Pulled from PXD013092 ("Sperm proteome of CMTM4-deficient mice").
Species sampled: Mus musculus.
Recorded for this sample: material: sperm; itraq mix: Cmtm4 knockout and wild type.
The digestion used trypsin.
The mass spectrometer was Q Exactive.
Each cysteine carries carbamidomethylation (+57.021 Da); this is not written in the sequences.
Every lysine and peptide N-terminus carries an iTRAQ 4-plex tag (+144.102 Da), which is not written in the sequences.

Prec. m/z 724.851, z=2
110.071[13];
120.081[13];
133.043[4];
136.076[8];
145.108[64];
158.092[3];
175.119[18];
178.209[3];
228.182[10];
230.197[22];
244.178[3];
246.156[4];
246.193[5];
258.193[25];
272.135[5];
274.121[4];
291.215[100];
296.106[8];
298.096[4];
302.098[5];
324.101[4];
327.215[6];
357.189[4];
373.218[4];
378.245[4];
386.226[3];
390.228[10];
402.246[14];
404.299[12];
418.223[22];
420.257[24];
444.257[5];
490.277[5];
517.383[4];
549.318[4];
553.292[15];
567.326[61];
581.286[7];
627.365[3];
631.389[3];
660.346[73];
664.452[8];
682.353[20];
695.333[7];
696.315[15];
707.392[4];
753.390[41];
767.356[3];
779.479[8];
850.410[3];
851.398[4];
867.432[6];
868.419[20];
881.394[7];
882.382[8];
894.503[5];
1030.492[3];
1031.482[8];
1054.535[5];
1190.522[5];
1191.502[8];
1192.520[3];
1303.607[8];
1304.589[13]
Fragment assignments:
* 120.081 = imm F
* 133.043 = imm C(cam)
* 136.076 = imm Y
* 145.108 = tag ion
* 230.197 = a1+
* 258.193 = b1+
* 291.215 = y1+
* 296.106 = int CY-CO
* 302.098 = int N[Deamidated]AD
* 324.101 = int CY
* 390.228 = a2+
* 402.246 = y2-H2O+
* 418.223 = b2+
* 420.257 = y2+
* 549.318 = y3-H2O+
* 553.292 = a3+
* 567.326 = y3+
* 581.286 = b3+
* 682.353 = y4+
* 696.315 = b4+
* 753.390 = y5+
* 767.356 = b5+
* 850.410 = y6-H2O+
* 851.398 = y6-NH3+
* 868.419 = y6+
* 882.382 = b6+
* 1031.482 = y7+
* 1191.502 = y8+
Top hit: LCYN[Deamidated]ADFEK (very strong)
PTMs: deamidation on N4
Molecular formula: C59[13C]6H97N13[15N]2O20S
Bonds covered: 8 of 8
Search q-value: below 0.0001
Protein match: Glutathione S-transferase Mu 7 (Gstm7, Q80W21)
Position in protein: 114-122
Protein's organism: Mus musculus
Residues the ladder does not order: none